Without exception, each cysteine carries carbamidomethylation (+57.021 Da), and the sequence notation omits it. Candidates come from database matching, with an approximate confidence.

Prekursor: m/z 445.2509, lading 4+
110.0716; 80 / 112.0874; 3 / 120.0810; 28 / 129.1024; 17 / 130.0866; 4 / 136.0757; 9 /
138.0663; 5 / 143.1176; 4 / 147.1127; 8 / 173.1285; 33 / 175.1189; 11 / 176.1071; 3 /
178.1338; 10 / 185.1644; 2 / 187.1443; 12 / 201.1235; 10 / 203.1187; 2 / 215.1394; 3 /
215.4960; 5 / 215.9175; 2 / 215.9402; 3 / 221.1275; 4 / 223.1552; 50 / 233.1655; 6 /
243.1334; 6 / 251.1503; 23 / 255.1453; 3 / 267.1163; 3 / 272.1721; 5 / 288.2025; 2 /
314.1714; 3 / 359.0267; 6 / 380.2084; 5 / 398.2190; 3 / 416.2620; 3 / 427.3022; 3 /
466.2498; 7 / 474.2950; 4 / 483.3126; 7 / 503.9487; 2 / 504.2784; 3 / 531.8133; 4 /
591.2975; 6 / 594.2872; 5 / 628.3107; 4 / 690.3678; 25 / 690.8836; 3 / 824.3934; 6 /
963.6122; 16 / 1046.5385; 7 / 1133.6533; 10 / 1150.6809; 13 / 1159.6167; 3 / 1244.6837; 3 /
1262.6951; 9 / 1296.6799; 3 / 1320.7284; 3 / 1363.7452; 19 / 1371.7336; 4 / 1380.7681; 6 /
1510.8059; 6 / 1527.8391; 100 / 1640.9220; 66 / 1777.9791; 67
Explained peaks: y13 (1527.8391); H immonium (110.0716); precursor (1777.9791); y14 (1640.9220); a2 (223.1552); F immonium (120.0810); b2 (251.1503); y12-17 (1363.7452); y10 (1150.6809); y1 (175.1189); y10-17 (1133.6533); y11-17 (1262.6951); internal RLGR (483.3126); y13-17 (1510.8059); y12 (1380.7681); y2 (272.1721); b3-18 (380.2084); y9-17^2 (531.8133); b5 (628.3107); y8-17^2 (474.2950); R-17 immonium (112.0874); y2-17 (255.1453); b3 (398.2190); y12^2 (690.8836); b11 (1296.6799)
First choice: HIFTEADRLGRPLPR (99%)
Modifications: none
Molecular formula: C79H128N26O21
Matched intensity: 67%
Cleavages seen: 7 of 14
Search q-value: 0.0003
Source protein: (S)-2-hydroxy-acid oxidase (LOC100842068, I1GMI4)
Protein's organism: Brachypodium distachyon
Measured neutral mass: 1776.974 Da
Order not fixed by the main ion series: T4-E5, A6-R11, P12-L13

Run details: Species: Brachypodium distachyon. Recorded for this sample: material: leaf; health: healthy; extract: co-immunoprecipitation eluate, in-gel trypsin digest. Digest: trypsin. Note that the instrument was Q Exactive HF. Peaks come from MaxQuant's processed lists, in which most multiply charged fragments are given as 1+.